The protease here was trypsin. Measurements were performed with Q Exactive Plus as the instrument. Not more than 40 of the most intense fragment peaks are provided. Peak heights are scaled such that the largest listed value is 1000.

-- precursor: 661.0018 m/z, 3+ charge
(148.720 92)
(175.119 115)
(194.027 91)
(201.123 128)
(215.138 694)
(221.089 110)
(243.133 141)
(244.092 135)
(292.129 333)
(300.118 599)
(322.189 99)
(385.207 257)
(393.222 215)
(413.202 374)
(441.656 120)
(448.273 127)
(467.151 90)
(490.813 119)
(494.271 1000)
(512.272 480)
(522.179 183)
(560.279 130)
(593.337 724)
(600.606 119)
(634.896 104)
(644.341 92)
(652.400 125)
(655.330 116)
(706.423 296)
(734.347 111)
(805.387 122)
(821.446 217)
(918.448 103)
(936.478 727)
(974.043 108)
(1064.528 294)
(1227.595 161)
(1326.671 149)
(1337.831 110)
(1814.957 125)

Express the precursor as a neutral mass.
1979.984 Da. Working: subtract the proton mass 1.00728 from the m/z, then multiply by 3.

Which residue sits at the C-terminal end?
The residue is arginine (R).

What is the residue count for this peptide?
Residue count: 17.

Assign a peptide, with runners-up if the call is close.
EIPSDIVYQDDLVTAFR (confidence 99%)

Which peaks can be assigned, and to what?
  175.119 y1
  201.123 int(VT)
  215.138 a2
  243.133 b2
  244.092 int(QD)
  292.129 int(YQ)
  300.118 int(PSD)
  322.189 y2
  393.222 y3
  413.202 int(IPSD)
  494.271 y4
  512.272 int(PSDIV)
  522.179 int(YQDD)
  593.337 y5
  655.330 b6
  706.423 y6
  821.446 y7
  936.478 y8
  1064.528 y9
  1227.595 y10
  1326.671 y11

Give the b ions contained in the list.
b2 and b6.